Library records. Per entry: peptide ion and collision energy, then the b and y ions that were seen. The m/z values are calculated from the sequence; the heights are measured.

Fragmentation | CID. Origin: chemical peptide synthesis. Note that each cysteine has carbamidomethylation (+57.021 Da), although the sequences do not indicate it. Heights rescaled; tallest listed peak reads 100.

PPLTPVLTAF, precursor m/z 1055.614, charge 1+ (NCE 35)
958.56=23 [y9] / 890.53=100 [b9]
861.51=2 [y8] / 819.50=59 [b8]
748.42=24 [y7] / 718.45=100 [b7]
647.38=76 [y6] / 605.37=60 [b6]
506.30=8 [b5] / 451.26=4 [y4]
409.24=83 [b4] / 338.17=1 [y3]
308.20=9 [b3]

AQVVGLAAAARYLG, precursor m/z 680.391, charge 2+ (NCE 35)
1171.66=27 [b12] / 1160.68=2 [y12]
1061.61=4 [y11] / 1008.59=28 [b11]
962.54=8 [y10] / 905.52=5 [y9]
852.49=11 [b10] / 792.44=11 [y8]
781.46=12 [b9] / 721.40=12 [y7]
710.42=10 [b8] / 650.36=13 [y6]
644.87=7 [y13^2] / 642.87=100 [b13^2]
639.38=10 [b7] / 586.33=82 [b12^2]
580.84=8 [y12^2] / 579.32=27 [y5]
568.35=6 [b6] / 531.31=2 [y11^2]
508.29=13 [y4] / 504.80=36 [b11^2]
455.26=2 [b5] / 398.24=2 [b4]
352.19=7 [y3] / 299.17=3 [b3]
200.10=1 [b2]

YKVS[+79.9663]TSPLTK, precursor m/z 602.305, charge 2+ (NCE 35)
1057.50=23 [b9] / 1040.54=10 [y9]
956.45=25 [b8] / 912.44=49 [y8]
843.36=11 [b7] / 813.38=48 [y7]
746.31=17 [b6] / 659.28=9 [b5]
646.38=24 [y6] / 558.23=76 [b4]
545.33=71 [y5] / 529.25=10 [b9^2]
520.77=30 [y9^2] / 478.73=10 [b8^2]
458.30=46 [y4] / 456.73=30 [y8^2]
422.19=4 [b7^2] / 407.19=1 [y7^2]
391.23=51 [b3] / 373.66=23 [b6^2]
361.24=10 [y3] / 323.69=6 [y6^2]
292.17=100 [b2] / 273.17=2 [y5^2]
248.16=23 [y2]

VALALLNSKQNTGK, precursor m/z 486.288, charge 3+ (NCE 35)
679.39=19 [y13^2] / 643.88=100 [y12^2]
587.33=24 [y11^2] / 551.81=11 [y10^2]
495.27=5 [y9^2] / 468.32=2 [b5]
438.73=2 [y8^2] / 355.23=1 [b4]
284.20=2 [b3] / 171.11=6 [b2]

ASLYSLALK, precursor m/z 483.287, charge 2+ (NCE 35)
894.53=6 [y8] / 819.46=7 [b8]
807.50=68 [y7] / 706.38=4 [b7]
694.41=100 [y6] / 635.34=3 [b6]
531.35=38 [y5] / 522.26=2 [b5]
447.77=9 [y8^2] / 444.32=7 [y4]
435.22=13 [b4] / 404.25=68 [y7^2]
331.23=7 [y3] / 272.16=7 [b3]
260.20=5 [y2] / 159.08=9 [b2]
147.11=2 [y1]

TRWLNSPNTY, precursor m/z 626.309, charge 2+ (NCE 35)
1070.54=10 [b9] / 994.46=29 [y8]
969.49=20 [b8] / 855.45=1 [b7]
808.38=4 [y7] / 758.39=61 [b6]
695.30=18 [y6] / 671.36=68 [b5]
581.26=56 [y5] / 575.79=2 [y9^2]
557.32=34 [b4] / 535.77=100 [b9^2]
494.22=50 [y4] / 485.25=4 [b8^2]
444.24=5 [b3] / 428.23=1 [b7^2]
397.17=2 [y3] / 283.13=11 [y2]
258.16=14 [b2] / 182.08=4 [y1]

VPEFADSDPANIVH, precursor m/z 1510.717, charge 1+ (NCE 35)
1411.65=8 [y13] / 1355.65=55 [b13]
1314.60=44 [y12] / 1256.58=62 [b12]
1185.55=27 [y11] / 1143.50=17 [b11]
1038.49=3 [y10] / 1029.45=4 [b10]
967.45=8 [y9] / 861.36=32 [b8]
852.42=28 [y8] / 765.39=2 [y7]
746.34=3 [b7] / 659.30=5 [b6]
650.36=100 [y6] / 544.28=2 [b5]
482.27=3 [y4] / 473.24=1 [b4]

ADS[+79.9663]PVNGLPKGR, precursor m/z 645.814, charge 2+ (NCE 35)
1116.51=2 [b11] / 937.56=15 [y9]
834.34=1 [b8] / 741.44=18 [y7]
721.26=1 [b7] / 664.23=2 [b6]
627.39=24 [y6] / 610.30=5 [y11^2]
570.37=5 [y5] / 552.78=40 [y10^2]
550.19=8 [b5] / 530.25=2 [b10^2]
469.28=100 [y9^2] / 457.29=45 [y4]
420.76=5 [y8^2] / 371.22=4 [y7^2]
360.24=2 [y3] / 354.07=5 [b3]
314.20=1 [y6^2] / 232.14=3 [y2]

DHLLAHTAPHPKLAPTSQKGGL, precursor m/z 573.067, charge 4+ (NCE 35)
1196.70=5 [y12] / 971.55=8 [y10]
958.51=2 [b18^2] / 859.44=10 [b8]
858.47=10 [y9] / 850.97=2 [b16^2]
801.95=25 [y16^2] / 788.40=18 [b7]
787.43=43 [y8] / 751.91=38 [b14^2]
725.41=5 [y21^3] / 720.06=5 [b21^3]
716.40=95 [b13^2] / 701.05=5 [b20^3]
690.38=12 [y7] / 687.36=8 [b6]
682.04=8 [b19^3] / 679.72=100 [y20^3]
667.38=12 [y13^2] / 659.85=8 [b12^2]
642.03=45 [y19^3] / 639.34=5 [b18^3]
604.34=10 [y18^3] / 598.85=70 [y12^2]
596.66=8 [b17^3] / 589.33=22 [y6]
580.66=8 [y17^3] / 550.30=15 [b5]
547.28=22 [b10^2] / 534.97=12 [y16^3]
533.96=18 [b15^3] / 502.30=5 [y5]
501.61=40 [b14^3] / 486.28=8 [y10^2]
479.26=10 [b4] / 477.93=35 [b13^3]
445.26=2 [y13^3] / 440.24=8 [b12^3]
430.22=15 [b8^2] / 429.74=2 [y9^2]
394.71=67 [b7^2] / 374.24=5 [y4]
367.22=5 [y11^3] / 366.18=20 [b3]
344.18=12 [b6^2] / 253.09=32 [b2]

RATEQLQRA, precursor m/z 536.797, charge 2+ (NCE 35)
916.48=19 [y8] / 845.45=19 [y7]
827.44=37 [b7] / 744.40=5 [y6]
699.38=37 [b6] / 615.36=58 [y5]
586.29=40 [b5] / 492.27=100 [b8^2]
487.30=9 [y4] / 458.24=67 [b4]
414.22=7 [b7^2] / 374.21=5 [y3]
350.19=5 [b6^2] / 329.19=7 [b3]
246.16=5 [y2] / 228.15=2 [b2]

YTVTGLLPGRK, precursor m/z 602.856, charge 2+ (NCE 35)
1058.60=4 [b10] / 940.59=14 [y9]
841.53=47 [y8] / 748.42=7 [b7]
740.48=46 [y7] / 683.46=17 [y6]
635.34=5 [b6] / 570.37=46 [y5]
522.26=3 [b5] / 521.32=12 [y10^2]
470.80=32 [y9^2] / 465.23=5 [b4]
457.29=100 [y4] / 421.27=12 [y8^2]
370.74=2 [y7^2] / 360.24=3 [y3]
265.12=7 [b2]

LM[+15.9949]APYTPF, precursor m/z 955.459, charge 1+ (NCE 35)
790.38=3 [b7] / 695.34=28 [y6]
693.33=100 [b6] / 624.30=31 [y5]
592.28=5 [b5] / 364.19=2 [y3]
332.16=5 [b3]

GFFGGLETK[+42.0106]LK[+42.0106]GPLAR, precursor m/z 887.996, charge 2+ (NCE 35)
1600.87=12 [b15] / 1529.84=7 [b14]
1423.83=3 [y13] / 1366.81=3 [y12]
1319.70=23 [b12] / 1309.78=3 [y11]
1262.68=77 [b11] / 1196.70=20 [y10]
1092.57=19 [b10] / 1067.66=24 [y9]
979.49=12 [b9] / 966.61=13 [y8]
859.49=1 [y15^2] / 809.38=5 [b8]
796.50=29 [y7] / 785.95=12 [y14^2]
712.42=4 [y13^2] / 708.34=6 [b7]
683.91=6 [y12^2] / 683.42=39 [y6]
579.29=4 [b6] / 534.33=2 [y9^2]
513.31=100 [y5] / 456.29=25 [y4]

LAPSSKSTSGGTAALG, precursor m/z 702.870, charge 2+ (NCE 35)
1220.61=3 [y14] / 1216.62=5 [b14]
1145.58=5 [b13] / 1074.54=3 [b12]
1036.53=1 [y12] / 973.49=1 [b11]
949.49=1 [y11] / 916.47=2 [b10]
859.45=4 [b9] / 821.40=2 [y10]
772.42=3 [b8] / 671.37=3 [b7]
665.35=42 [b15^2] / 646.33=2 [y15^2]
633.32=3 [y8] / 610.81=100 [y14^2]
608.81=33 [b14^2] / 584.34=2 [b6]
573.29=23 [b13^2] / 546.29=4 [y7]
369.21=7 [b4]